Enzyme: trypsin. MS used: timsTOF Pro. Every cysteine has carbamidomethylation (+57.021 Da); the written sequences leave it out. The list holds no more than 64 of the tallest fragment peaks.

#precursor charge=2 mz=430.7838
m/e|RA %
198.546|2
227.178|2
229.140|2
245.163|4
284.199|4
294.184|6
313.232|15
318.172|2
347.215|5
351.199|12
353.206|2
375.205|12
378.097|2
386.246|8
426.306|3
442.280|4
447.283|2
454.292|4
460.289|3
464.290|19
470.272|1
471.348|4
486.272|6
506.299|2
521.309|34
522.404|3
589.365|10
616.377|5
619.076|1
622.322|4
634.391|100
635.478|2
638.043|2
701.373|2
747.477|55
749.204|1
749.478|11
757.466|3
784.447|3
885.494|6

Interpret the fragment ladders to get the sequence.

Precursor: m/z 430.7838; charge: 2+; neutral mass: 859.553 Da.

Start at 19.018 (water plus a proton) and follow the y series from the C-terminus:
y2 294.184: +275.166 = a gap that could be F + K
y3 351.199: +57.015 = G
y4 464.290: +113.091 = L/I
y5 521.309: +57.019 = G
y6 634.391: +113.082 = L/I
y7 747.477: +113.086 = L/I
Between the last y ion and the whole peptide (MH+): 113.08 = L/I

These steps get as far as LLLGLG(275.166 Da), leaving the gaps open. Mass does not tell L from I, so L stands for either.

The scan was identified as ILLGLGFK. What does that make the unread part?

Gap 275.166 -> FK (275.163)
Its calculated mass is 859.553 Da, and the precursor gives 859.553.

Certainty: secure, 99%
Marked peaks: b2 227.178, int(LLG) 284.199, y2 294.184, y3 351.199, int(GLGF) 375.205, y4 464.290, y5 521.309, y6 634.391, y7 747.477